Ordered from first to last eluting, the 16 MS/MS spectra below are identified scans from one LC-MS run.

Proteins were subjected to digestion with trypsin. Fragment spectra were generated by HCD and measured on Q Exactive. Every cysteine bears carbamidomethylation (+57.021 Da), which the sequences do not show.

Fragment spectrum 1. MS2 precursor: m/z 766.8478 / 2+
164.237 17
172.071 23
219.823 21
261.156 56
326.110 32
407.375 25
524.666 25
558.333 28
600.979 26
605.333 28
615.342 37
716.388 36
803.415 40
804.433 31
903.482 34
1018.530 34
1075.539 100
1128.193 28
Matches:
#1 GGGNGDGGGTSTGPSLGGK [0.90]
Measured neutral mass: 1531.681 Da
Peak annotations: 1075.539 y13+; 261.156 y3+; 803.415 y9+; 615.342 y7+; 716.388 y8+; 1018.530 y12+; 326.110 b5-NH3+; 558.333 y6+; 172.071 b3+

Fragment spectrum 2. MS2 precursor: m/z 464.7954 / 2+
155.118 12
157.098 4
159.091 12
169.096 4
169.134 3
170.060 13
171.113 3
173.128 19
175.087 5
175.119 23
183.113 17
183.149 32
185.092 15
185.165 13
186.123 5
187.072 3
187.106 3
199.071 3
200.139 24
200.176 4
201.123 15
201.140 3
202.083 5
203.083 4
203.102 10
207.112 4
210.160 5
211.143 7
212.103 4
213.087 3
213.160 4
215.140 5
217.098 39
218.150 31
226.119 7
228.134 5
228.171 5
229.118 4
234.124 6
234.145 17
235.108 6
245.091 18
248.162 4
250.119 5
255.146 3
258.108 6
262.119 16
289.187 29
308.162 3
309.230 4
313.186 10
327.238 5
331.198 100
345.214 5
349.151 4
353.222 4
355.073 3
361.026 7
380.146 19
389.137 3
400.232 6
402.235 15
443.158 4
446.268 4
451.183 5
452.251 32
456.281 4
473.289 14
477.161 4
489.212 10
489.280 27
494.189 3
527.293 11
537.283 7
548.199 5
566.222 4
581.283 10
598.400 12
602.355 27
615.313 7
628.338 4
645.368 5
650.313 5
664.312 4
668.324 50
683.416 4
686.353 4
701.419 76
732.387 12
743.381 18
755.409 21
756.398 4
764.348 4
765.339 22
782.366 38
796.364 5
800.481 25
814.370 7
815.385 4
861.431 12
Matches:
#1 KVVLSAPSK [0.95]
Measured neutral mass: 927.576 Da
Peak annotations: 331.198 y3+; 701.419 y7+; 602.355 y6+; 800.481 y8+; 234.145 y2+; 402.235 y4+; 598.400 b6+; 313.186 y3-H2O+; 211.143 b2-NH3+; 327.238 b3+; 228.171 b2+; 210.160 b2-H2O+; 683.416 y7-H2O+; 456.281 p-NH3++; 309.230 b3-H2O+; 200.176 a2+

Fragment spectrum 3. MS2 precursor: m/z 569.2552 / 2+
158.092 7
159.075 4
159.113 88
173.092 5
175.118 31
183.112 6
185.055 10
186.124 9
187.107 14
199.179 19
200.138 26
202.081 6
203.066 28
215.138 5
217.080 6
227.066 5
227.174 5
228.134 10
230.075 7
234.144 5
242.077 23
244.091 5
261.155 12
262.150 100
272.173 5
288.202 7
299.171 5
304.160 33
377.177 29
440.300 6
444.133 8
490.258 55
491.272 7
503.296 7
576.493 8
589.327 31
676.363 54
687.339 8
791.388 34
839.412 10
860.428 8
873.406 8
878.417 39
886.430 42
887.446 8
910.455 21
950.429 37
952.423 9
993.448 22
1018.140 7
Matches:
#1 GSDSDSVIDSR [0.99]
Measured neutral mass: 1136.496 Da
Peak annotations: 262.150 y2+; 159.113 SV-CO internal; 490.258 y4+; 676.363 y6+; 878.417 y8+; 791.388 y7+; 175.118 y1+; 589.327 y5+; 377.177 y3+; 203.066 SD internal; 242.077 b3-H2O+; 993.448 y9+; 187.107 SV internal; 185.055 SD-H2O internal; 444.133 b5-H2O+; 158.092 y1-NH3+

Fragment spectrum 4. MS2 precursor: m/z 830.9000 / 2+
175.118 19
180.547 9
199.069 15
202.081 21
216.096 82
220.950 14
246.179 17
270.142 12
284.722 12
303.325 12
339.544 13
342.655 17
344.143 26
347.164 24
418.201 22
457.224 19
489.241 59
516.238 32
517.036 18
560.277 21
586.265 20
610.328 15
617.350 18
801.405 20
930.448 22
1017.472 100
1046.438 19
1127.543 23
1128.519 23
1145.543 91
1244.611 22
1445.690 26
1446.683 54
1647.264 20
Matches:
#1 SQSNVQSEQLAAAGDR [0.99]
Measured neutral mass: 1659.785 Da
Peak annotations: 1145.543 y11+; 216.096 b2+; 489.241 y5+; 516.238 b5+; 1445.690 y14+; 347.164 y3+; 1128.519 y11-NH3+; 1127.543 y11-H2O+; 1244.611 y12+; 930.448 y9+; 418.201 y4+; 560.277 y6+; 202.081 SN internal; 801.405 y8+; 175.118 y1+; 457.224 y9-NH3++; 199.069 b2-NH3+

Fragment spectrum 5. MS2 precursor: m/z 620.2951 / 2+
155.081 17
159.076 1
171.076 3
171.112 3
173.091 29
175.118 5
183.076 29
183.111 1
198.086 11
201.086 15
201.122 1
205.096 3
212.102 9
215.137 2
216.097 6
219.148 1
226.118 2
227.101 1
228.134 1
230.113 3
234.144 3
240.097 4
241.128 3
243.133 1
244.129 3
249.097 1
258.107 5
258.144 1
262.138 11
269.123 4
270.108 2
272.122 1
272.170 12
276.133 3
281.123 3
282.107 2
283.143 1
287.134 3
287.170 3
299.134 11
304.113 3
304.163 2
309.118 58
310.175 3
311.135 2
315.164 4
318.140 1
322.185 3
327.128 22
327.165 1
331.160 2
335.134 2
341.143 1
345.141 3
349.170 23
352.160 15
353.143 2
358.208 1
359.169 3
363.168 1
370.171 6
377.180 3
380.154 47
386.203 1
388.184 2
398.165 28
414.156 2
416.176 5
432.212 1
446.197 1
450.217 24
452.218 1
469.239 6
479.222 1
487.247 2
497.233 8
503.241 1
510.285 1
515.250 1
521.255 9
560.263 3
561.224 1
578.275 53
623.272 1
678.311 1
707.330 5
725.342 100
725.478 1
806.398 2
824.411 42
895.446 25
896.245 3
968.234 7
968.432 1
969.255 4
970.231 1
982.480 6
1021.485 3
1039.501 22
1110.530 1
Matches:
#1 EAGSAVFGATSDK [0.99]
Measured neutral mass: 1238.576 Da
Peak annotations: 725.342 y7+; 578.275 y6+; 824.411 y8+; 183.076 b2-H2O+; 173.091 a2+; 398.165 b5-H2O+; 895.446 y9+; 450.217 y4+; 349.170 y3+; 1039.501 y11+; 327.128 b4-H2O+; 201.086 b2+; 262.138 y2+; 198.086 AGS-H2O internal; 521.255 y5+; 497.233 b6-H2O+; 216.097 AGS internal; 982.480 y10+; 258.107 b3+; 707.330 y7-H2O+; 416.176 b5+; 315.164 GSAV internal; 240.097 b3-H2O+; 287.134 AGSA internal; 276.133 FGA internal; 205.096 FG internal; 560.263 y6-H2O+; 244.129 y2-H2O+; 171.112 AV internal; 1021.485 y11-H2O+; 377.180 FGAT internal; 230.113 a3+; 345.141 b4+; 304.113 TSD internal; 388.184 a5+; 331.160 y3-H2O+; 806.398 y8-H2O+; 304.163 VFG internal; 159.076 SA internal; 258.144 SAV internal; 1110.530 y12+; 503.241 y5-H2O+

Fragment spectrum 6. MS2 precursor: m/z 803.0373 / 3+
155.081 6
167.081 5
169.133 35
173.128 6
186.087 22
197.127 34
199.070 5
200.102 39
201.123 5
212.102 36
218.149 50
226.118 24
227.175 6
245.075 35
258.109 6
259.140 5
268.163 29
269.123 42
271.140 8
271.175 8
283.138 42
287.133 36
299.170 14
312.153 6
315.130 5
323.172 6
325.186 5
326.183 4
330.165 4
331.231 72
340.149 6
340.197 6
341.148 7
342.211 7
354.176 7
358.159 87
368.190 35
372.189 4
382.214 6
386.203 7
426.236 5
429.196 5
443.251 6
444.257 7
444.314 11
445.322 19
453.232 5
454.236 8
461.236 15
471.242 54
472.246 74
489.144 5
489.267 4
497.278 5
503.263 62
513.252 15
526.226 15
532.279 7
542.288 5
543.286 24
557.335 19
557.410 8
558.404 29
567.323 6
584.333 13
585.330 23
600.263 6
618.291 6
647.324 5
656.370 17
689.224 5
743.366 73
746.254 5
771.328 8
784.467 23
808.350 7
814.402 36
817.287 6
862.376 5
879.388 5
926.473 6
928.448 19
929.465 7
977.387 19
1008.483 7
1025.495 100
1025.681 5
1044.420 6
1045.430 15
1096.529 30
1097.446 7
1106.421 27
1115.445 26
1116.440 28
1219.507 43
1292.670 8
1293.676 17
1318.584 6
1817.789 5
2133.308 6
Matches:
#1 GAAVADDEEEGAPVAPNAPNAAGDAK [0.99]
Measured neutral mass: 2406.090 Da
Peak annotations: 1025.495 y11+; 743.366 y8+; 218.149 y2+; 283.138 APN internal; 200.102 b3+; 814.402 y9+; 1096.529 y12+; 268.163 APV internal; 1116.440 b12+ isotope; 1115.445 b12+; 226.118 GAP internal; 928.448 y10+; 526.226 PNAAGD internal; 513.252 y11++; 461.236 y5+; 299.170 b4+; 271.175 a4+; 1292.670 y14+; 532.279 y6+; 1097.446 b12-H2O+; 1008.483 y11-NH3+; 354.176 APNA internal; 1044.420 b11+; 258.109 EGA internal; 600.263 b7+; 201.123 y2-NH3+; 315.130 AAGD internal; 489.144 DDEE internal; 325.186 GAPV internal; 372.189 y8++

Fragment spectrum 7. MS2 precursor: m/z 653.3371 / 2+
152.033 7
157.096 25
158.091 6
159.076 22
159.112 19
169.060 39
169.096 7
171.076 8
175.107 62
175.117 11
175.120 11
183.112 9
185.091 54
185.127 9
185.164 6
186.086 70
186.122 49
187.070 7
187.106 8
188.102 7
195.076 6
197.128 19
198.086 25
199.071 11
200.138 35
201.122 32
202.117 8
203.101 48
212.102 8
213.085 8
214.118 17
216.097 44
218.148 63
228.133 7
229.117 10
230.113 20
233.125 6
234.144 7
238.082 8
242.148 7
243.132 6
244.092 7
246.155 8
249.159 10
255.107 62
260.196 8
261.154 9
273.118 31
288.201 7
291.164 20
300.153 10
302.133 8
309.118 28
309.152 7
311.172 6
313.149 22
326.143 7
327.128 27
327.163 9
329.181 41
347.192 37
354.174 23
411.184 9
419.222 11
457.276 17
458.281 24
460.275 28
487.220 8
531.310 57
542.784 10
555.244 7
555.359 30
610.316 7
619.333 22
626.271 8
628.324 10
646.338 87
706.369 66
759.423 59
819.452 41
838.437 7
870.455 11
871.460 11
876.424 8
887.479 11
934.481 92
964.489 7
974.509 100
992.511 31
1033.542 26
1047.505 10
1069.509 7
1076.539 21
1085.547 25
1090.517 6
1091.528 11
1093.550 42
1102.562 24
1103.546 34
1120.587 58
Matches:
#1 GQSVDISSLQGSK [0.99]
Measured neutral mass: 1304.660 Da
Peak annotations: 934.481 y9+; 186.086 b2+; 706.369 y7+; 255.107 b3-H2O+; 1120.587 y11+; 819.452 y8+; 329.181 SLQ internal; 169.060 b2-NH3+; 1103.546 y11-NH3+; 273.118 b3+; 1033.542 y10+; 1102.562 y11-H2O+; 354.174 b4-H2O+; 619.333 y6+; 291.164 y3+; 419.222 y4+; 302.133 SVD internal; 234.144 y2+; 311.172 SLQ-H2O internal; 158.091 a2+

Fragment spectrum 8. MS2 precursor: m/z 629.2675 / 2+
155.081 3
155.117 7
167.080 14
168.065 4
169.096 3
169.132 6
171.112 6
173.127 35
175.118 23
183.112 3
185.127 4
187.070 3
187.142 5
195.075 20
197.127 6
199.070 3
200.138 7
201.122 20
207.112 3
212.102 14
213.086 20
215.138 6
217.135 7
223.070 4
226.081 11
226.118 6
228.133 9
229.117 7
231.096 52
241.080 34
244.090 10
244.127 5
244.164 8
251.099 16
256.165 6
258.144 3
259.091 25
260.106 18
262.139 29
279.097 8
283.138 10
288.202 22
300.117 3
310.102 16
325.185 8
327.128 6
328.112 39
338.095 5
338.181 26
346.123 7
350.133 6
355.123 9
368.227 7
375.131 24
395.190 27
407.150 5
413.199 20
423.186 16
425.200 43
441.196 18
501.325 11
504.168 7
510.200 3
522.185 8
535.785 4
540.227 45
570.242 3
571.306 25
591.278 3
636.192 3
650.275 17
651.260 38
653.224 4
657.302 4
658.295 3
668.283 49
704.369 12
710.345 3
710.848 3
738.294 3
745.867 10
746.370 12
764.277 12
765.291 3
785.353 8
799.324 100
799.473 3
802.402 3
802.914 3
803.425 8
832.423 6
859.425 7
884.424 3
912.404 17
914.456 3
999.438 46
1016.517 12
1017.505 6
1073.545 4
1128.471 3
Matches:
#1 EESLMQDYDK [0.99]
Measured neutral mass: 1256.520 Da
Peak annotations: 799.324 y6+; 231.096 a2+; 668.283 y5+; 999.438 y8+; 540.227 y4+; 425.200 y3+; 328.112 b3-H2O+; 651.260 y5-NH3+; 173.127 SL-CO internal; 241.080 b2-H2O+; 262.139 y2+; 259.091 b2+; 375.131 MQD internal; 201.122 SL internal; 441.196 b4-H2O+; 260.106 MQ internal; 650.275 y5-H2O+; 912.404 y7+; 251.099 DY-CO internal; 244.090 QD internal; 279.097 DY internal; 346.123 b3+; 244.127 y2-H2O+; 407.150 QDY internal; 1128.471 y9+; 183.112 SL-H2O internal

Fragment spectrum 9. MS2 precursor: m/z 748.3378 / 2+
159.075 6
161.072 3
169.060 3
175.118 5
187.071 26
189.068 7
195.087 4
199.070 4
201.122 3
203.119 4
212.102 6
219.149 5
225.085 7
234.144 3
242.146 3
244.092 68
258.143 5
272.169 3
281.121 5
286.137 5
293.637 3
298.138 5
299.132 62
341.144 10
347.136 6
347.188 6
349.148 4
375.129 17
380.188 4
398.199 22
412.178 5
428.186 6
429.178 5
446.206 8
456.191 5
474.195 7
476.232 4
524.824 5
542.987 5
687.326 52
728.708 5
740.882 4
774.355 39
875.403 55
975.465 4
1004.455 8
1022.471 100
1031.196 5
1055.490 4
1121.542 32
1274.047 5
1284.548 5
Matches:
#1 GEGMVFTSPNEAEK [0.99]
Measured neutral mass: 1494.661 Da
Peak annotations: 1022.471 y9+; 244.092 b3+; 299.132 SPN internal; 875.403 y8+; 687.326 y6+; 774.355 y7+; 1121.542 y10+; 187.071 b2+; 375.129 b4+; 341.144 PNE internal; 1004.455 y9-H2O+; 446.206 a5+; 189.068 GM internal; 474.195 b5+; 347.136 a4+; 212.102 PN internal; 347.188 y3+; 159.075 a2+; 412.178 PNEA internal; 456.191 b5-H2O+; 258.143 y2-H2O+; 281.121 SPN-H2O internal; 286.137 TSP internal; 476.232 y4+; 169.060 b2-H2O+; 161.072 GM-CO internal

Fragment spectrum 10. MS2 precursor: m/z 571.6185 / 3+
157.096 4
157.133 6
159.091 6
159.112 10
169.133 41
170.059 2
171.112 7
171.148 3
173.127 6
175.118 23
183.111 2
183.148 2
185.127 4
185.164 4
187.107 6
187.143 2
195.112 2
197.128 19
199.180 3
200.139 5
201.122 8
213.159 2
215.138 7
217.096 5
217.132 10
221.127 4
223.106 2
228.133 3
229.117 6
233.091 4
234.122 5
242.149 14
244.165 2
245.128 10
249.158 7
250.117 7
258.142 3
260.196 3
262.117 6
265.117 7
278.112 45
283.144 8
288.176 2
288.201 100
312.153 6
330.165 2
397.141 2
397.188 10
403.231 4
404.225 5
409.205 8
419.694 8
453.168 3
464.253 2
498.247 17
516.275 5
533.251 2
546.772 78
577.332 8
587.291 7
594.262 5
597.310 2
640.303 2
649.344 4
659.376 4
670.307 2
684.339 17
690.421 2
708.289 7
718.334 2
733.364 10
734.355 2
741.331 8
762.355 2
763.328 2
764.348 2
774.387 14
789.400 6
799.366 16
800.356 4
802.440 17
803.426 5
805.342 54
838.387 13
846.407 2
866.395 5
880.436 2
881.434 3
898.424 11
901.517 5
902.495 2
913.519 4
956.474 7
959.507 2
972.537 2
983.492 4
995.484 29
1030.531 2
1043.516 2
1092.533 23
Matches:
#1 GGYFPVPPVDSGHDIR [0.99]
Measured neutral mass: 1711.834 Da
Peak annotations: 288.201 y2+; 546.772 y10++; 278.112 b3+; 169.133 PV-CO internal; 995.484 y9+; 1092.533 y10+; 175.118 y1+; 197.128 PV internal; 498.247 y9++; 684.339 y6+; 799.366 y7+; 898.424 y8+; 245.128 FP internal; 217.132 FP-CO internal; 201.122 DI-CO internal; 409.205 PPVD internal; 250.117 a3+; 312.153 PVD internal; 229.117 DI internal; 403.231 y3+; 597.310 y5+; 195.112 PP internal

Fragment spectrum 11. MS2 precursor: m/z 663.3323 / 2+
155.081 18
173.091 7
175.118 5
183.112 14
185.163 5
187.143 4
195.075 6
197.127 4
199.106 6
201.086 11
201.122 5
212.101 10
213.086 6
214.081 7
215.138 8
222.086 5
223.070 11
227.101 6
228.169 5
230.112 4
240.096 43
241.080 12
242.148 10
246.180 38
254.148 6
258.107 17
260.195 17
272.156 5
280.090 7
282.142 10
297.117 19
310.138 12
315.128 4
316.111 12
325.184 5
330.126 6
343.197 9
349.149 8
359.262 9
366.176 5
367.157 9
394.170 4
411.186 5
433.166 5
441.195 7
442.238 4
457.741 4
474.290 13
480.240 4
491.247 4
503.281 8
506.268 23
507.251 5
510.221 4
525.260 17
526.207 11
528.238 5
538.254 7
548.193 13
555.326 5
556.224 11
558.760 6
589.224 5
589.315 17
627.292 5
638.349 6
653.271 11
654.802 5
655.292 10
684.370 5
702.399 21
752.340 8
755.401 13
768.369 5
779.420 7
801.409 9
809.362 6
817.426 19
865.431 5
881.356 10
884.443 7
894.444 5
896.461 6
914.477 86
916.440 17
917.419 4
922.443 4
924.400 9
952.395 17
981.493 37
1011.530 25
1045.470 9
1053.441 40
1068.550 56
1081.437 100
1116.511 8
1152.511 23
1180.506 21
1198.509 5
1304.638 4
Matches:
#1 EQGPPDIDDVLK [0.99]
Measured neutral mass: 1324.650 Da
Peak annotations: 914.477 y8+; 1068.550 y10+; 240.096 b2-H2O+; 1011.530 y9+; 506.268 y9++; 702.399 y6+; 817.426 y7+; 297.117 b3-H2O+; 589.315 y5+; 260.195 y2+; 258.107 b2+; 474.290 y4+; 241.080 b2-NH3+; 310.138 PPD internal; 653.271 PPDIDD internal; 556.224 PDIDD internal; 655.292 PDIDDV internal; 367.157 GPPD internal; 359.262 y3+; 441.195 PDID internal; 896.461 y8-H2O+; 330.126 DDV internal; 230.112 a2+; 315.128 b3+; 457.741 y8++; 394.170 b4-H2O+

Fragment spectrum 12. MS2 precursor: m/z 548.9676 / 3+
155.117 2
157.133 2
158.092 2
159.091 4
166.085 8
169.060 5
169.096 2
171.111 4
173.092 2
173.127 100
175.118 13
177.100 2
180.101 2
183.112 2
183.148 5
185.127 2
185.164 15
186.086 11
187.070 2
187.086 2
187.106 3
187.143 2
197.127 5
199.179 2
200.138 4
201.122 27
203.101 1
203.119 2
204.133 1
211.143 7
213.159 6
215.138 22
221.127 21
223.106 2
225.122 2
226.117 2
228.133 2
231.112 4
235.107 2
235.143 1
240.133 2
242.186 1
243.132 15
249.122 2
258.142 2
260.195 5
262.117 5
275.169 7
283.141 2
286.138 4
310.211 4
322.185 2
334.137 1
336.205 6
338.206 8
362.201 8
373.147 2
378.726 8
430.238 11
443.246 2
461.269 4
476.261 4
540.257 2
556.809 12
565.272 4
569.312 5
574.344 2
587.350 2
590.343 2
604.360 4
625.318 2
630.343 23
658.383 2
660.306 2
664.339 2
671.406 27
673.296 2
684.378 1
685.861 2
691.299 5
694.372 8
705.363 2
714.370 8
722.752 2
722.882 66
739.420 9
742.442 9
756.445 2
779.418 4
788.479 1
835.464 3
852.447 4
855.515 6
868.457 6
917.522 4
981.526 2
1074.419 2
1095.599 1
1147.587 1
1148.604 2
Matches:
#1 SLGQFNLEGIRPASR [0.99]
Measured neutral mass: 1643.881 Da
Peak annotations: 173.127 a2+; 722.882 y13++; 201.122 b2+; 630.343 y11++; 215.138 LE-CO internal; 243.132 LE internal; 175.118 y1+; 556.809 y10++; 186.086 GQ internal; 430.238 y4+; 739.420 y7-NH3+; 378.726 y7++; 714.370 y13-NH3++; 694.372 y12++; 868.457 y8-NH3+; 569.312 y5-NH3+; 262.117 FN internal; 169.060 EG-H2O internal; 200.138 NL-CO internal; 779.418 y14++; 171.111 LG internal; 240.133 b3-H2O+; 225.122 LE-H2O internal; 183.112 b2-H2O+; 685.861 y12-NH3++; 158.092 y1-NH3+; 187.070 EG internal; 228.133 NL internal; 258.142 b3+; 756.445 y7+; 169.096 PA internal; 443.246 y8++

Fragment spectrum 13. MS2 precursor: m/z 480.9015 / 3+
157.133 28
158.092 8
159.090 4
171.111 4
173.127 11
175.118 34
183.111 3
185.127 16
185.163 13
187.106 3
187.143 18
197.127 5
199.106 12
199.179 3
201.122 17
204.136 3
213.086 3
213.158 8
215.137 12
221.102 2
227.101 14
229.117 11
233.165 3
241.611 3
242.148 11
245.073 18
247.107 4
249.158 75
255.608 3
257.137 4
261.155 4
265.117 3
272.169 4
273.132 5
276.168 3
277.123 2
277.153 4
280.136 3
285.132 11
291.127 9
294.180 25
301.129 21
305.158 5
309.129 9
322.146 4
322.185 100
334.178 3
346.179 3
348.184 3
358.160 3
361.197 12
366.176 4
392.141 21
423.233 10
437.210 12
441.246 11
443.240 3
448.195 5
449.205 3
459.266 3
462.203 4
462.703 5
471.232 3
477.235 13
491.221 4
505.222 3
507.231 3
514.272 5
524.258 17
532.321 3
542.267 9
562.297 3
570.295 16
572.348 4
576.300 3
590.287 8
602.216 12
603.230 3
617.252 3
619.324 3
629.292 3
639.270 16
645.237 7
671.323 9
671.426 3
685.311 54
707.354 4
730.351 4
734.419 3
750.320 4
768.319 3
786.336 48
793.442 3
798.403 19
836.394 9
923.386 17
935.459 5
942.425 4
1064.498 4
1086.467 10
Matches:
#1 IAGIYHFSDDFR [0.99]
Measured neutral mass: 1439.683 Da
Peak annotations: 322.185 y2+; 786.336 y6+; 175.118 y1+; 157.133 a2+; 923.386 y7+; 639.270 y5+; 185.127 b2+; 437.210 y3+; 242.148 b3+; 158.092 y1-NH3+; 305.158 y2-NH3+; 448.195 YHF internal; 462.203 y7++; 768.319 y6-H2O+; 471.232 GIYH internal

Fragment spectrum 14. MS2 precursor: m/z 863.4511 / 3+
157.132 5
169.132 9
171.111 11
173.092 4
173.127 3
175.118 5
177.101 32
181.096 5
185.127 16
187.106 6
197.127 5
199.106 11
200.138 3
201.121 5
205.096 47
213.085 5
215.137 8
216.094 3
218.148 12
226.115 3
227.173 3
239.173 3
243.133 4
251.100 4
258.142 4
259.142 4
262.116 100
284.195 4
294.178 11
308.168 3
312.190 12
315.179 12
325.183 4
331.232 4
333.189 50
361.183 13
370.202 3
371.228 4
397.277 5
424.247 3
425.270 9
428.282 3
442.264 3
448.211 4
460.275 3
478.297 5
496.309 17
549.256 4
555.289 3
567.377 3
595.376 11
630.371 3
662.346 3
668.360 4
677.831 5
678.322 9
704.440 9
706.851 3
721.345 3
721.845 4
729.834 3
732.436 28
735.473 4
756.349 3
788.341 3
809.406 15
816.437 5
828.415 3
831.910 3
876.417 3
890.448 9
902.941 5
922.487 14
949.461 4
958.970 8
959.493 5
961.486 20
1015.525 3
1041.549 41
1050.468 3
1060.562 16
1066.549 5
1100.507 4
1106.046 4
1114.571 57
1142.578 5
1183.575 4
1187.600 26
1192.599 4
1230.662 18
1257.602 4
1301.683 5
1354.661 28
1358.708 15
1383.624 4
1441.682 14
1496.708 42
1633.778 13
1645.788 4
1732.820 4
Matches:
#1 GFGVPTLIAVHPENDPQGEGLEIAK [0.99]
Measured neutral mass: 2587.331 Da
Peak annotations: 262.116 b3+; 1114.571 y21++; 333.189 a4+; 205.096 b2+; 1496.708 y14+; 1041.549 y10+; 177.101 a2+; 496.309 PTLIA internal; 1633.778 y15+; 361.183 b4+; 218.148 y2+; 312.190 PTL internal; 595.376 PTLIAV internal; 294.178 PTL-H2O internal; 425.270 PTLI internal; 201.121 y2-NH3+; 816.437 y8+; 397.277 LIAV internal; 331.232 y3+; 1732.820 y16+; 1015.525 y19++; 630.371 y6+; 460.275 y4+; 200.138 y2-H2O+; 442.264 y4-H2O+; 308.168 AVH internal
Looks chimeric with: LAVSPDGYLFITSGER, charge 2, m/z 862.95; its peaks: 175.118 y1+; 185.127 b2+; 284.195 b3+; 371.228 b4+; 448.211 y4+; 549.256 y5+; 809.406 y7+; 922.487 y8+; 1142.578 y10+; 1257.602 y11+; 1354.661 y12+; 1441.682 y13+

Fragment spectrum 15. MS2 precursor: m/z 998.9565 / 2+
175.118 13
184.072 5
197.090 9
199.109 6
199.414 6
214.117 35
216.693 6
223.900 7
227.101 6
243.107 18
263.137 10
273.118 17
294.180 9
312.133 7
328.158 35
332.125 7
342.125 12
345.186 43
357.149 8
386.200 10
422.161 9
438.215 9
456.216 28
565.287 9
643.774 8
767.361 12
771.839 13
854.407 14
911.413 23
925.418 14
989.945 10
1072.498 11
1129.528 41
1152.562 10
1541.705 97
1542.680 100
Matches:
#1 VNNQPEDAGFASAMAEAFK [0.90]
Measured neutral mass: 1995.898 Da
Peak annotations: 1541.705 y15+; 1129.528 y11+; 214.117 b2+; 328.158 b3+; 456.216 b4+; 243.107 NQ internal; 925.418 b9+; 854.407 y8+; 342.125 PED internal; 767.361 y7+; 1072.498 y10+; 989.945 p-H2O++; 438.215 b4-H2O+; 565.287 y5+; 294.180 y2+; 197.090 b2-NH3+; 357.149 NNQ internal; 332.125 MAE internal; 227.101 PE internal

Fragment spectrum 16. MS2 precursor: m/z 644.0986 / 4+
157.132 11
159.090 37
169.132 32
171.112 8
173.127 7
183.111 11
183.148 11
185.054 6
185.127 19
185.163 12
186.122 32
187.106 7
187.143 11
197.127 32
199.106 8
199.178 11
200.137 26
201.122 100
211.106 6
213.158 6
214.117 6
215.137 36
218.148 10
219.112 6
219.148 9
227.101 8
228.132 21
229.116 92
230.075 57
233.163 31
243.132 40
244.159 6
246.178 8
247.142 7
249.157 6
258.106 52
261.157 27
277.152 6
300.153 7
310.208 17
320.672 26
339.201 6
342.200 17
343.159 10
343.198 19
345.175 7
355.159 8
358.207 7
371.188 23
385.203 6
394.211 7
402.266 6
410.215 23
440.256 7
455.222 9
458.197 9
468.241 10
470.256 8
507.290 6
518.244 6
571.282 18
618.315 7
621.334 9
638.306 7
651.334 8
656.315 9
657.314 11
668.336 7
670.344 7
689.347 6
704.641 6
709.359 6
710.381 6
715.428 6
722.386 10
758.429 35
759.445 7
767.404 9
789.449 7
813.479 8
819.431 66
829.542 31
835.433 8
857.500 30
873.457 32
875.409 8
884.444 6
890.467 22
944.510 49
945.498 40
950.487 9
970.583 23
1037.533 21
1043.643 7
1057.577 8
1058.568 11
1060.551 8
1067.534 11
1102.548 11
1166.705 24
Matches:
#1 AADLVDALKGDGPLTVFAPTNAAFAK [0.90]
Measured neutral mass: 2572.365 Da
Peak annotations: 201.122 y2-NH3+; 819.431 y8+; 230.075 GDG internal; 258.106 b3+; 200.137 y2-H2O+; 371.188 b4+; 410.215 y8++; 890.467 y9+; 1037.533 y10+; 183.111 y3++; 218.148 y2+; 722.386 y7+; 656.315 b7+; 455.222 PTNAA internal; 621.334 y6+; 1060.551 b22-H2O++; 470.256 b5+; 638.306 b7-H2O+; 300.153 ADL internal; 710.381 b15-H2O++; 507.290 y5+